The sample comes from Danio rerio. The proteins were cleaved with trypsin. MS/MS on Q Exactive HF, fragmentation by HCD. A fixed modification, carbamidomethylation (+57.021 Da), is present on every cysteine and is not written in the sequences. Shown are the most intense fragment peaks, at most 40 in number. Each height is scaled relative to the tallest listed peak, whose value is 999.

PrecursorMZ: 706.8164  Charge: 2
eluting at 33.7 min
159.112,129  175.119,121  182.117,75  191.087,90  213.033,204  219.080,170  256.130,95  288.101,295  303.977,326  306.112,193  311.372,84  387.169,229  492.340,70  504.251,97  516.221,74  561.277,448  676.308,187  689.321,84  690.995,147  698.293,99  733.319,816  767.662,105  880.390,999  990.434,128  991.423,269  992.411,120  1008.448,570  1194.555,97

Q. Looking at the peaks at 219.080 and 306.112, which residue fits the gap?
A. Measured gap 87.032 versus residue mass 87.032: a match to serine (S).

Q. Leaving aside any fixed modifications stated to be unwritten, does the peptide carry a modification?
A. The answer is no.

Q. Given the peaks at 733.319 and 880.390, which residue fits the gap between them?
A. Measured gap 147.071 versus residue mass 147.068: a match to phenylalanine (F).

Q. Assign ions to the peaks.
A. y1 = 175.119, y4 = 504.251, y5 = 561.277, y6 = 676.308, y7 = 733.319, y8 = 880.390, y9 = 1008.448, y11 = 1194.555, b2 = 219.080, b3 = 306.112, y9-H2O = 990.434, y9-NH3 = 991.423, b3-H2O = 288.101, b4-H2O = 387.169, b5-NH3 = 516.221, a2 = 191.087, prec-NH3(2+) = 698.293

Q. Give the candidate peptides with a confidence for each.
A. MSSVQFGDGSQNR 0.99

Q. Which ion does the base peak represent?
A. m/z: 880.390 | Ion: y8 | Description: the last 8 residues (FGDGSQNR), charge 1+

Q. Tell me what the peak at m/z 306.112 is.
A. m/z 306.112 = b3; the first 3 residues (MSS), charge 1+.

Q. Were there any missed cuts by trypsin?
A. None were missed.

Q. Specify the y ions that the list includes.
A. y1, y4, y5, y6, y7, y8, y9 and y11.